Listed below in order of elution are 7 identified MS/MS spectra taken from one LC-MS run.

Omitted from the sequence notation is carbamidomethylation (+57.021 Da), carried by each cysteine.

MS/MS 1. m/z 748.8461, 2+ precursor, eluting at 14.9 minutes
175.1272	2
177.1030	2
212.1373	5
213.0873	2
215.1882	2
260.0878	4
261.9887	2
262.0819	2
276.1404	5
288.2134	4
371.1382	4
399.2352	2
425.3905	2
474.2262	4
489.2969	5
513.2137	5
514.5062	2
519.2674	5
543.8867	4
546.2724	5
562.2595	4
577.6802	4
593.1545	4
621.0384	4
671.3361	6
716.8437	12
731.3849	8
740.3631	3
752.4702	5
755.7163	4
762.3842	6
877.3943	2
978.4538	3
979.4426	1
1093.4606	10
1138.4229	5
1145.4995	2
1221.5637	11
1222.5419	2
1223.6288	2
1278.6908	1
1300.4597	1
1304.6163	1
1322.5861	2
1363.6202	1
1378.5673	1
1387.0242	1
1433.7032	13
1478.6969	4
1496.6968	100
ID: KM(ox)KDTDSEEEIR
Match confidence: 90%
Calculated monoisotopic mass: 1495.6824 Da
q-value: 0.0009
Peaks accounted for:
b(2): 276.1404
y(3)-H2O: 399.2352
b(4): 519.2674
b(6)-CH4SO: 671.3361
y(7): 877.3943
y(8): 978.4538
y(9): 1093.4606
b(10)-CH4SO: 1145.4995
y(10): 1221.5637
b(11): 1322.5861
p: 1496.6968

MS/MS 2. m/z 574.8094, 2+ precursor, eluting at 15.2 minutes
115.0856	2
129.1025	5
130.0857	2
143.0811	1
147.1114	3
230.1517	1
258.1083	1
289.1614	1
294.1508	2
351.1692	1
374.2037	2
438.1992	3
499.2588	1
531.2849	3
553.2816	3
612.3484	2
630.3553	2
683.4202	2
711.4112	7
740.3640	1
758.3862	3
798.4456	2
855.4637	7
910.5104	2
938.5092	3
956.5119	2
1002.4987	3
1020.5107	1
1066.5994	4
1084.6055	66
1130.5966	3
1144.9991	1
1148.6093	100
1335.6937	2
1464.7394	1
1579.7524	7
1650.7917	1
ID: VNREIVSGM(ox)K
Match confidence: 90%
Calculated monoisotopic mass: 1147.6019 Da
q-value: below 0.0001
Peaks accounted for:
y(1)-H2O: 129.1025
y(1)-NH3: 130.0857
y(1): 147.1114
y(2): 294.1508
y(3): 351.1692
y(4)-CH4SO: 374.2037
y(4): 438.1992
b(4): 499.2588
b(5): 612.3484
a(6): 683.4202
b(6): 711.4112
b(7): 798.4456
b(8): 855.4637
b(9): 1002.4987
p: 1148.6093

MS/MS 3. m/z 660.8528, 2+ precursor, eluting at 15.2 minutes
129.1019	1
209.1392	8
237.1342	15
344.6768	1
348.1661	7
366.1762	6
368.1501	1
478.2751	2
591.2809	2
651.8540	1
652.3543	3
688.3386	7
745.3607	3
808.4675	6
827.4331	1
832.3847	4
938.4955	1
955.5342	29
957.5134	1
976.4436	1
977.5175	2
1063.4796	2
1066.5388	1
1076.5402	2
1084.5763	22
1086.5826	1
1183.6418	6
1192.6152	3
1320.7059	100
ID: HVEPGNAAIREK
Match confidence: 90%
Calculated monoisotopic mass: 1319.6946 Da
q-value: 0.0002
Peaks accounted for:
y(1)-H2O: 129.1019
a(2): 209.1392
b(2): 237.1342
b(3)-H2O: 348.1661
b(3): 366.1762
y(9)^2: 478.2751
p-H2O^2: 651.8540
y(9)-NH3: 938.4955
y(9): 955.5342
y(10): 1084.5763
y(11): 1183.6418
p: 1320.7059

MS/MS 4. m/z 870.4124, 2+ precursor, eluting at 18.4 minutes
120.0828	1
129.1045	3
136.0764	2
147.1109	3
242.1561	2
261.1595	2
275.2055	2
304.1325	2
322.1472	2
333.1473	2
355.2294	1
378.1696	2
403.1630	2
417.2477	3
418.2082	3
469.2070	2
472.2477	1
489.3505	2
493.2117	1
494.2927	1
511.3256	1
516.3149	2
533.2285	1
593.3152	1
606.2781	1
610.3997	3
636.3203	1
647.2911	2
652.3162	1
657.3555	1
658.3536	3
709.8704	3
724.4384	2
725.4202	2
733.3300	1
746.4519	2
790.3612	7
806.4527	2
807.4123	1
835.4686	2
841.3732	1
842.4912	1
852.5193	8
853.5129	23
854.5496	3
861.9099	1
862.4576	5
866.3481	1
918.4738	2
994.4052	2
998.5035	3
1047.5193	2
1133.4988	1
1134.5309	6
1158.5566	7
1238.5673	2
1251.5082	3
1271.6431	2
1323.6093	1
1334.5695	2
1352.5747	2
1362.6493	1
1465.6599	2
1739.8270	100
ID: TFEDISEKGSLDQDR
Match confidence: 90%
Calculated monoisotopic mass: 1738.8010 Da
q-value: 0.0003
Peaks accounted for:
immonium F: 120.0828
b(3): 378.1696
y(3): 418.2082
y(4): 533.2285
b(5): 606.2781
y(7): 790.3612
p-NH3^2: 861.9099
y(8): 918.4738
y(9): 1047.5193
y(10): 1134.5309
y(12): 1362.6493

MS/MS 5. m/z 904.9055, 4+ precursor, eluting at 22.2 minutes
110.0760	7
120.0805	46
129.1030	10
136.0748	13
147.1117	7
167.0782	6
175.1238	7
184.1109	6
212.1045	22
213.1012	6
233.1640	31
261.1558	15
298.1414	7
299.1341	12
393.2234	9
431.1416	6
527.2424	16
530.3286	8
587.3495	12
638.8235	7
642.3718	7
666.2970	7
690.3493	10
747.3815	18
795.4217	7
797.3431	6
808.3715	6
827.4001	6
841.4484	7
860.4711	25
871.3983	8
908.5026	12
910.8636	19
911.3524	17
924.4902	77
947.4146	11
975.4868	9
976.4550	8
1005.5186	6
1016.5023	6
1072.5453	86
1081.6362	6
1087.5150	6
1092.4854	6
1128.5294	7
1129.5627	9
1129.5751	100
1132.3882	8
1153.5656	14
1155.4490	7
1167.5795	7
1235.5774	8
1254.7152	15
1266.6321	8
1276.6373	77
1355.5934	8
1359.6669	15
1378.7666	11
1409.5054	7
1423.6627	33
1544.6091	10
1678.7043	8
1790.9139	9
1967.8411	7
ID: LFPNSLDQTDM(ox)HGDSEYNIM(ox)FGPDICGPGTKK
Match confidence: 90%
Calculated monoisotopic mass: 3615.5956 Da
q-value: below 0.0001
Peaks accounted for:
immonium F: 120.0805
y(1)-H2O: 129.1030
immonium Y: 136.0748
y(1): 147.1117
PN internal: 212.1045
a(2): 233.1640
b(2): 261.1558
PNS internal: 299.1341
PNSLD internal: 527.2424
y(5): 530.3286
y(6): 587.3495
y(12)^2: 638.8235
y(7): 747.3815
y(8): 860.4711
y(9): 975.4868
b(9): 1016.5023
y(10): 1072.5453
y(20)-H2O^2: 1092.4854
y(11): 1129.5627
y(12): 1276.6373
y(13)-CH4SO: 1359.6669
y(13): 1423.6627
y(30)^2: 1678.7043

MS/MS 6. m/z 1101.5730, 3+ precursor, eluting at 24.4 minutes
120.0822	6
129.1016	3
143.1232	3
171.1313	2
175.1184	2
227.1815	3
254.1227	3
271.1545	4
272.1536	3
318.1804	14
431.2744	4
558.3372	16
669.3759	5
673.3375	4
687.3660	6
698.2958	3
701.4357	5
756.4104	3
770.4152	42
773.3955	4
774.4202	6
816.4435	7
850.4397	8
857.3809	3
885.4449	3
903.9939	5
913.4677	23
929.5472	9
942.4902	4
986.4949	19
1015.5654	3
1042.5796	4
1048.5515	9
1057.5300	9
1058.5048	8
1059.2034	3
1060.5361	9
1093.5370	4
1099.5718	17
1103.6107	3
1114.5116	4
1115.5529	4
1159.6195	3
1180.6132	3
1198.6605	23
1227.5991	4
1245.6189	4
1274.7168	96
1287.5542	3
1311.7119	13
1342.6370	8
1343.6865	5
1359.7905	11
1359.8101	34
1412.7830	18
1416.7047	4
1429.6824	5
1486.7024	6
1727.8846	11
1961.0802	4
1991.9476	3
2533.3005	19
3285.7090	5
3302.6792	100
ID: NRPTSISWDGLDSGKLYTLVLTDPDAPSRK
Match confidence: 99%
Calculated monoisotopic mass: 3301.6943 Da
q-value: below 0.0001
Peaks accounted for:
y(1)-H2O: 129.1016
b(2)-NH3: 254.1227
b(2): 271.1545
y(5): 558.3372
b(6): 669.3759
b(7): 756.4104
y(7): 770.4152
y(8): 885.4449
b(8): 942.4902
y(9): 986.4949
y(10): 1099.5718
b(10): 1114.5116
y(11)-H2O: 1180.6132
y(11): 1198.6605
b(11): 1227.5991
y(12): 1311.7119
b(12): 1342.6370
y(13): 1412.7830
b(13): 1429.6824
b(14): 1486.7024
b(16): 1727.8846
y(18): 1961.0802
b(18): 1991.9476
b(23): 2533.3005

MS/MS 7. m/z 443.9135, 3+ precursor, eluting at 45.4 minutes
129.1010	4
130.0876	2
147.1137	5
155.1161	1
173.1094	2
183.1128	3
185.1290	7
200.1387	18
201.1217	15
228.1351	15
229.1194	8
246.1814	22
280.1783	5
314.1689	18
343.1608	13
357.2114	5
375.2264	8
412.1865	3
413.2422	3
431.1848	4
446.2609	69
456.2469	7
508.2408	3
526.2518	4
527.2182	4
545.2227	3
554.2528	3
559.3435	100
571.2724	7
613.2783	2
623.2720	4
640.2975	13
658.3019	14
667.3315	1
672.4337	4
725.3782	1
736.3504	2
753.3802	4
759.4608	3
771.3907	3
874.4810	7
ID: NLDLDSIIAEVK
Match confidence: 99%
Calculated monoisotopic mass: 1328.7187 Da
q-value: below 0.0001
Peaks accounted for:
y(1)-H2O: 129.1010
y(1)-NH3: 130.0876
y(1): 147.1137
SI-H2O internal: 183.1128
IA internal: 185.1290
a(2): 200.1387
SI internal: 201.1217
b(2): 228.1351
LD internal: 229.1194
y(2): 246.1814
y(5)^2: 280.1783
IAE internal: 314.1689
b(3): 343.1608
y(3)-H2O: 357.2114
y(3): 375.2264
IAEV internal: 413.2422
y(4): 446.2609
b(4): 456.2469
b(5)-NH3: 554.2528
y(5): 559.3435
b(5): 571.2724
b(6)-H2O: 640.2975
b(6): 658.3019
y(6): 672.4337
b(7)-H2O: 753.3802
y(7): 759.4608
b(7): 771.3907
y(8): 874.4810

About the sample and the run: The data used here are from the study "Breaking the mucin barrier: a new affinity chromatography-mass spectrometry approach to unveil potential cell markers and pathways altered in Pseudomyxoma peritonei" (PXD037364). Species listed for the study: Homo sapiens and Trypanosoma cruzi cruzi. The study develops an affinity chromatography protocol to deplete glycoproteins, albumin and immunoglobulins from mucinous pseudomyxoma peritonei tumours so that their proteome can be measured. Soft and hard mucin samples from low- and high-grade tumours were compared with control appendix and normal colon tissue by SWATH label-free quantification. The peptides come from proteins digested with trypsin. Spectrometer: TripleTOF 6600.